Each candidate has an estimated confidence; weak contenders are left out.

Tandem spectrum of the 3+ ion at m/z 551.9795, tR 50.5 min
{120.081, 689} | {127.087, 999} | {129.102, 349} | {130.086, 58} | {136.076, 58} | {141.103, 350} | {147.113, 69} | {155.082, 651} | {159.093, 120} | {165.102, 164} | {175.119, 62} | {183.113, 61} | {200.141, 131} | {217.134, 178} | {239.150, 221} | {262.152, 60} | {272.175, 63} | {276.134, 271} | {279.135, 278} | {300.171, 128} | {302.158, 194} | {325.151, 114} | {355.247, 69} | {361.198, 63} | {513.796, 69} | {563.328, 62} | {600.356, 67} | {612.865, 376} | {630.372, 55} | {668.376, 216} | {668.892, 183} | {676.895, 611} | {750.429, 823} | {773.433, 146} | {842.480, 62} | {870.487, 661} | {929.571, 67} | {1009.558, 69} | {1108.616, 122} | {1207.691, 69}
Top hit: GPFQVVRPPLRQPY, 99%
PTMs: none
Matched intensity: 68%
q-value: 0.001
Residues the ladder does not order: G1-P2, P9-Q12, P13-Y14
Annotated peaks:
120.08 → imm(F)
127.09 → a2+
136.08 → imm(Y)
155.08 → b2+
276.13 → int. FQ
279.14 → y2+
355.25 → int. VVR
513.80 → y8++
563.33 → y9++
612.87 → y10++
668.38 → y11-NH3++
676.90 → y11++
750.43 → y12++
773.43 → y6+
870.49 → y7+
1009.56 → y8-NH3+
1207.69 → y10-NH3+

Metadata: Organism(s): Arabidopsis thaliana. Experimental condition: strain: Col-0; genotype: wild type; extract: heat-stable protein fraction. Proteins were subjected to digestion with trypsin. Peptides were fragmented with HCD and the spectra were recorded on Q Exactive HF.